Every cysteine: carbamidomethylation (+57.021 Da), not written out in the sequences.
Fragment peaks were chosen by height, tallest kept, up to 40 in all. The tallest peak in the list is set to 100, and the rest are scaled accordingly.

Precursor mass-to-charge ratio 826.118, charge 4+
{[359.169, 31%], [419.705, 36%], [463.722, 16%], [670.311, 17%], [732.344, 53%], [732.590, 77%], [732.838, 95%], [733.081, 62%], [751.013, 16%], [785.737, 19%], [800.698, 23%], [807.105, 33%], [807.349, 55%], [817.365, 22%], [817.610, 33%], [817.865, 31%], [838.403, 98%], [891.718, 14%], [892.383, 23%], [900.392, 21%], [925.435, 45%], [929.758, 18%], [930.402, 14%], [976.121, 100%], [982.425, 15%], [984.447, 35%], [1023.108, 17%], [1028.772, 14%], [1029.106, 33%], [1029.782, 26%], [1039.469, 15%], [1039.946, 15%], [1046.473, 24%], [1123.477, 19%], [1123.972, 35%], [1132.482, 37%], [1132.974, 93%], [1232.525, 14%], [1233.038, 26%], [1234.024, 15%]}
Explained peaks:
y6	670.311
y8	838.403
y8 2+	419.705
y9	925.435
b14 2+	807.349
b15 2+	900.392
b19 2+	1132.482
b21 2+	1232.525
b27 3+	1028.772
b19-H2O 2+	1123.477
b19-NH3 2+	1123.972
b27 3+ iso1	1029.106
b19 2+ iso1	1132.974
Proposed peptides:
- HGES[Formyl]AWNLENRFSGWYDADLSPAGHEEAK (outside chance, 20%)
- HGESAWNLENRFS[Formyl]GWYDADLSPAGHEEAK (outside chance, 15%)
- anything else (favoured, 65%)
Same sequence; the site is what is uncertain.

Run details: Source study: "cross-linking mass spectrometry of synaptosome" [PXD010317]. Sampled organism(s): Mus musculus. The sample: run type: fraction series; strain: C57BL/6; material: hippocampus; extract: synaptosome fraction; treatment: DSSO cross-linking; fraction: SCX fraction 17. Digest: trypsin. The mass spectrometer used was LTQ Orbitrap Elite, with CID as the fragmentation method.